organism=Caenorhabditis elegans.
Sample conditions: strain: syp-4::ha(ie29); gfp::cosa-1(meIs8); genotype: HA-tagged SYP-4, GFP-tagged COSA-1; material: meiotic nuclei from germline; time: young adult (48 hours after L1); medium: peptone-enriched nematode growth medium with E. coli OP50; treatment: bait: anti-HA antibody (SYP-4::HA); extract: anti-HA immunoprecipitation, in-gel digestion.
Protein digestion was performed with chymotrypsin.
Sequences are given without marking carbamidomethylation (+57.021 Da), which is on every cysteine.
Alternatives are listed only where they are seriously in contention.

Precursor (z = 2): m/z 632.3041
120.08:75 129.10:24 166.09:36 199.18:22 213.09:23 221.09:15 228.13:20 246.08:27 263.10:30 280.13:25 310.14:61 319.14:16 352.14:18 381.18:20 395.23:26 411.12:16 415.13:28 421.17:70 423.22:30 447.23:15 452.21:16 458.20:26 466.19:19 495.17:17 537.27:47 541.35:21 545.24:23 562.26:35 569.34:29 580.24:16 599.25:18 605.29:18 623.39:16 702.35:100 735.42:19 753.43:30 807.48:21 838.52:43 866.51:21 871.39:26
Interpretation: DKNGFPPDINF
How sure: 99%
Modified residues: none
Theoretical neutral mass: 1262.5932 Da
Share of listed intensity explained: 46%
Bonds covered: 5 of 10
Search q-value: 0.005
Protein match: Serine/threonine-protein phosphatase PP1-delta (gsp-4, P91420)
Residues: 75-85
Neutral mass: 1262.594 Da
Order not fixed by the main ion series: D1-F5, P7-D8
Matched peaks:
702.35	y6
120.08	Imm-F
310.14	internal PPD
537.27	internal PPDIN
166.09	y1
562.26	b5
263.10	y2-NH3
423.22	internal PPDI
871.39	b8
280.13	y2
545.24	b5-NH3
605.29	y5
319.14	internal NGF
447.23	internal KNGF